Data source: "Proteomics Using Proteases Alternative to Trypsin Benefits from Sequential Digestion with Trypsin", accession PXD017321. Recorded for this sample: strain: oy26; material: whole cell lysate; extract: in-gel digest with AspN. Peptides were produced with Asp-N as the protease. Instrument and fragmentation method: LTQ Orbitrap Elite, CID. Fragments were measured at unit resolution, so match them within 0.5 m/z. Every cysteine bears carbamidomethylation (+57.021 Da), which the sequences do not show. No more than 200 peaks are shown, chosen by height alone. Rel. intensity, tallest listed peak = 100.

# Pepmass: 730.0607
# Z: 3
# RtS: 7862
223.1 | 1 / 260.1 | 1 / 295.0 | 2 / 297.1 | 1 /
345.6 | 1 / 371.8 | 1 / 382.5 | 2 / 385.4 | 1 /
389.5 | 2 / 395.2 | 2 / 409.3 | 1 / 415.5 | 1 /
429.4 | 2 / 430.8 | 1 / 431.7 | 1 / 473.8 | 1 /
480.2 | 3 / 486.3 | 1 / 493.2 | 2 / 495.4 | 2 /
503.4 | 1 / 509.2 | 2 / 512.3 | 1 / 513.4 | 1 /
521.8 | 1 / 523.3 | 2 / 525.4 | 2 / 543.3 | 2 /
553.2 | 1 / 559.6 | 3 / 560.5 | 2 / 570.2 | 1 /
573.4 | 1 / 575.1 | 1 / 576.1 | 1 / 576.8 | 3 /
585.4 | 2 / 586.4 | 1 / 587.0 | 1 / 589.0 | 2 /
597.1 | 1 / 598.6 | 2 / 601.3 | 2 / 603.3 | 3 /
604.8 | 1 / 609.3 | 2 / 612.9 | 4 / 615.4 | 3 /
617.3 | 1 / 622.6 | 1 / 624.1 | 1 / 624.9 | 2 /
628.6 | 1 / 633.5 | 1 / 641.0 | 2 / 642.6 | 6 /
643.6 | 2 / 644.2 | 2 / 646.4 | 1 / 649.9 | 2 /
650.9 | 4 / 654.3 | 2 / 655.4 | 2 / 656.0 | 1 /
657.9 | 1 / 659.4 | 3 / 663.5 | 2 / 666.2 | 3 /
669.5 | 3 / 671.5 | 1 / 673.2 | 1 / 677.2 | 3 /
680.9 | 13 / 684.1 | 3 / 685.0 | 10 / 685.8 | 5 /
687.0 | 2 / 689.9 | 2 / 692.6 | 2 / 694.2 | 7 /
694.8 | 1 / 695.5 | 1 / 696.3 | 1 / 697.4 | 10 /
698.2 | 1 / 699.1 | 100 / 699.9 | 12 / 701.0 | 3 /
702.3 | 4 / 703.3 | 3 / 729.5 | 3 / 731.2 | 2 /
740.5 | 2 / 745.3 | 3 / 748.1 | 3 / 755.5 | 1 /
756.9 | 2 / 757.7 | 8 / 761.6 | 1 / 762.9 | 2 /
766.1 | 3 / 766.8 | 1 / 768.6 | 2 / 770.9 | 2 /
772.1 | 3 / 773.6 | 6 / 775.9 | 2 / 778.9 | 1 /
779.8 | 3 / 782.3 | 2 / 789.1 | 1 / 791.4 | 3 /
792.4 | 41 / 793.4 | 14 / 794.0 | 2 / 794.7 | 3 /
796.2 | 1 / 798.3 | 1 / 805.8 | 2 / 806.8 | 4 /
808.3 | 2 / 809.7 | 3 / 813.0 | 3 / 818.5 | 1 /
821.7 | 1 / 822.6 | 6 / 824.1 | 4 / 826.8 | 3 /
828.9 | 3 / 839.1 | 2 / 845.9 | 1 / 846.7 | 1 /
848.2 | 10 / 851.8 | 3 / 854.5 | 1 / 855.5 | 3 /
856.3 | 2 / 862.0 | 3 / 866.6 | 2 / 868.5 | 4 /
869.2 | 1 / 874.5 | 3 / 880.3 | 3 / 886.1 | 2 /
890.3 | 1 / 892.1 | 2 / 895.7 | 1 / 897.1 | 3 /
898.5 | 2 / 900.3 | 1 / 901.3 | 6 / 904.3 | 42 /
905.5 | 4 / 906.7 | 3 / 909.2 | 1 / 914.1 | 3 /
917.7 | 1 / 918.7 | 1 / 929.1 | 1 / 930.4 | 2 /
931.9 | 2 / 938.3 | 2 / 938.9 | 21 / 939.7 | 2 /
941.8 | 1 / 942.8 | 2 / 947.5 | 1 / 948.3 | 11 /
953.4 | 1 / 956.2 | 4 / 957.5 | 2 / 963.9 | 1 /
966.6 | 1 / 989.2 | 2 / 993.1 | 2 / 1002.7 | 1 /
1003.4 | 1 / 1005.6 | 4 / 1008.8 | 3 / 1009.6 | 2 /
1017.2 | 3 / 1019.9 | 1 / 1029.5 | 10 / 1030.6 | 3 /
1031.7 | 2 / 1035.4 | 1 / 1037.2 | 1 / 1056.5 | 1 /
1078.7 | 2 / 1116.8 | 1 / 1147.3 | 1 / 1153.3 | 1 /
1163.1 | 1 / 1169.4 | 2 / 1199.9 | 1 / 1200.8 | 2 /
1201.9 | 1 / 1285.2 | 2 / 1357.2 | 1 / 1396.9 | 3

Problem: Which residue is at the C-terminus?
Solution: It is leucine or isoleucine (L/I).

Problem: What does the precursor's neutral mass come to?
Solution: The expression (m/z − 1.00728) × 3 evaluates to 2187.160 Da.

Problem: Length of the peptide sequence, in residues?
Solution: It has 20 residues.

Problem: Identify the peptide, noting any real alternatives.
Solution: DCLPAGAVETRLIPSLISYL (confidence 99%)

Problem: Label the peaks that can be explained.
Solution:
295.0  y2
699.1  b13(2+)
792.4  y7
793.4  y7 M+1
904.3  b17(2+)
938.9  b18-H2O(2+) or b18-NH3(2+)
948.3  y18-H2O(2+)
1029.5  b19(2+)

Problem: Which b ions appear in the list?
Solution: b13, b17 and b19.